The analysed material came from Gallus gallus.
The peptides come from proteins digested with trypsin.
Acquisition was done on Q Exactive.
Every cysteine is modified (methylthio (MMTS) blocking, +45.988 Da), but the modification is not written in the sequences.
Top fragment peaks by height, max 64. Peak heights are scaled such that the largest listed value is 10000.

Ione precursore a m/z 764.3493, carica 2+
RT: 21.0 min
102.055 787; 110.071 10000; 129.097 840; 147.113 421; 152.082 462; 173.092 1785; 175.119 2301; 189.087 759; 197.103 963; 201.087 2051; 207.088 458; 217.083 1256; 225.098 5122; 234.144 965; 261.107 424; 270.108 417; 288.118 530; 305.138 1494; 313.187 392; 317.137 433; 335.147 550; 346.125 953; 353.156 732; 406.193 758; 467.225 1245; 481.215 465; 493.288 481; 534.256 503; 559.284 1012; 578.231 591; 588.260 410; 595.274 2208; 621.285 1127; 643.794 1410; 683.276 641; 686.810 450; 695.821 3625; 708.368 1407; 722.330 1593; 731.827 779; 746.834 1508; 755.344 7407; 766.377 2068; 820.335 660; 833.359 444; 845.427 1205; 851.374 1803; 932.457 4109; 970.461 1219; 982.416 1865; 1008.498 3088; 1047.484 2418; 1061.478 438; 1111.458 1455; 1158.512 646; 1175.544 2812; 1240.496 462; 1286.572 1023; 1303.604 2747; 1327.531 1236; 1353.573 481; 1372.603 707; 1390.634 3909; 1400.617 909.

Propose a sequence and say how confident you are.
HSQQDSHIQYER (99%)

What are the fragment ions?
110.071 -> immonium H, 755.344 -> precursor-H2O++, 225.098 -> b_2+, 932.457 -> y_7+, 1390.634 -> y_11+, 695.821 -> y_11++, 1175.544 -> y_9+, 1303.604 -> y_10+, 1047.484 -> y_8+, 175.119 -> y_1+, 643.794 -> y_10-NH3++, 708.368 -> y_5+, 467.225 -> y_3+, 845.427 -> y_6+, 1286.572 -> y_10-NH3+, 197.103 -> a_2+, 102.055 -> immonium E, 353.156 -> b_3+, 820.335 -> b_7+, 1158.512 -> y_9-NH3+, 683.276 -> b_6+, 578.231 -> b_5-H2O+, 335.147 -> b_3-H2O+, 534.256 -> internal-IQYE, 1353.573 -> b_11+, 481.215 -> b_4+, 207.088 -> b_2-H2O+, 686.810 -> y_11-H2O++, 1061.478 -> b_9+
Another precursor seems to contribute: AESEEMETSQGDSK, 2+, precursor 764.31. Ions: 147.113 -> y_1+, 201.087 -> b_2+, 234.144 -> y_2+, 288.118 -> b_3+, 406.193 -> y_4+, 621.285 -> y_6+, 722.330 -> y_7+, 851.374 -> y_8+, 982.416 -> y_9+, 1111.458 -> y_10+, 1240.496 -> y_11+, 1327.531 -> y_12+